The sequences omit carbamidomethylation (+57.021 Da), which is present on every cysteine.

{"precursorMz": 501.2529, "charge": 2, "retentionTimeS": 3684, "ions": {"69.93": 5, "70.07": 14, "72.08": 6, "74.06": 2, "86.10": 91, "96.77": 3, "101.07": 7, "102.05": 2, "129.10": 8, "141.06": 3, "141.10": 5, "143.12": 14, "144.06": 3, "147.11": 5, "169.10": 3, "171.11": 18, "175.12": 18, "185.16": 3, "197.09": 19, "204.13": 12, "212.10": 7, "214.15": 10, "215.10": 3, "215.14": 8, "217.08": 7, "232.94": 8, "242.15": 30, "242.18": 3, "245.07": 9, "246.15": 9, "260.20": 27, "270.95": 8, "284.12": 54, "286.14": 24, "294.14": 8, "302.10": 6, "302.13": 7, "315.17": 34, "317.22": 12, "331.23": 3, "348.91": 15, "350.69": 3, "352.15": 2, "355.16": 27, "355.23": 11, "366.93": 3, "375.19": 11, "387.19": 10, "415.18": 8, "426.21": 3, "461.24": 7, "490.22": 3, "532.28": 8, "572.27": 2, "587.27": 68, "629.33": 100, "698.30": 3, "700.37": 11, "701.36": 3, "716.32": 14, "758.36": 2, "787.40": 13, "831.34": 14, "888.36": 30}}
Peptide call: (ac)-TASAPASAQR, probability 99%
Modifications: acetylation on the N-terminus
Molecular formula: C40H68N14O16
Monoisotopic mass: 1000.4938 Da
Bonds covered: 7 of 9
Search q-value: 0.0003
Order not fixed by the main ion series: S7-Q9
Explained peaks: immonium P at 70.07; immonium T at 74.06; immonium Q at 101.07; b1 at 144.06; y1 at 175.12; b2-H2O at 197.09; b2 at 215.10; b3-H2O at 284.12; b3 at 302.13; y6²⁺ at 315.17; y7²⁺ at 350.69; b4-H2O at 355.16; y4 at 461.24; y5 at 532.28; y6 at 629.33; y7 at 700.37; y8 at 787.40
Likely interfering peptide: LGDEPDEAR, charge 2, m/z 501.23; its peaks: b2 at 171.11; y2 at 246.15; b3 at 286.14; y3 at 375.19; b4 at 415.18; y4 at 490.22; y5 at 587.27; y6 at 716.32; y7 at 831.34; y8 at 888.36

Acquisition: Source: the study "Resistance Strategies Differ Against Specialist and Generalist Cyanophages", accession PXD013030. The sample: organism: Synechococcus; treatment: cyanophage infection. Proteolysis: trypsin. Which instrument and fragmentation? Q Exactive and HCD.